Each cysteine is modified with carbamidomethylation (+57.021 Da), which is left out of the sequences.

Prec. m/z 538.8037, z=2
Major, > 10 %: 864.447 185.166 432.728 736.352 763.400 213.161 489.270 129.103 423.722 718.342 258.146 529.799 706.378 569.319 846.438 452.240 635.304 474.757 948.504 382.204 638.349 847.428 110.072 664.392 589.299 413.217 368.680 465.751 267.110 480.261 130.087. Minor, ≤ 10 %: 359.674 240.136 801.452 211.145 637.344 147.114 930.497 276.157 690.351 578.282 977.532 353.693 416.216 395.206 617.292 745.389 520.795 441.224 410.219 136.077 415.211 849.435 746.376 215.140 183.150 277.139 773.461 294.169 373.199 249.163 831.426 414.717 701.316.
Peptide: VLTGHRHEK (0.99)
Formula: C46H77N17O13
Mass error: +3.9 ppm
Share of listed intensity explained: 71%
Source protein: EMILIN-1 (EMILIN1, Q9Y6C2)
Position in protein: 920-928
Taxon: Homo sapiens
Order not fixed by the main ion series: none
Identified fragments: imm(H) = 110.072; y1-H2O = 129.103; y1-NH3 = 130.087; y1 = 147.114; a2 = 185.166; b2 = 213.161; int(LT) = 215.140; y2-H2O = 258.146; int(HE) = 267.110; y2 = 276.157; int(HR) = 294.169; y5(2+) = 353.693; y6-H2O(2+) = 373.199; y6(2+) = 382.204; y3-H2O = 395.206; y3 = 413.217; y7-H2O(2+) = 423.722; y7(2+) = 432.728; int(TGHR) = 452.240; b8(2+) = 465.751; y8-H2O(2+) = 480.261; y8(2+) = 489.270; precursor-H2O(2+) = 529.799; y4 = 569.319; b6 = 664.392; y5 = 706.378; y6-H2O = 745.389; y6-NH3 = 746.376; y6 = 763.400; a7 = 773.461; b7 = 801.452; y7-H2O = 846.438; y7-NH3 = 847.428; y7 = 864.447; b8 = 930.497; y8 = 977.532

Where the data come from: Sample organism: Homo sapiens. Tandem mass spectra were obtained by HCD.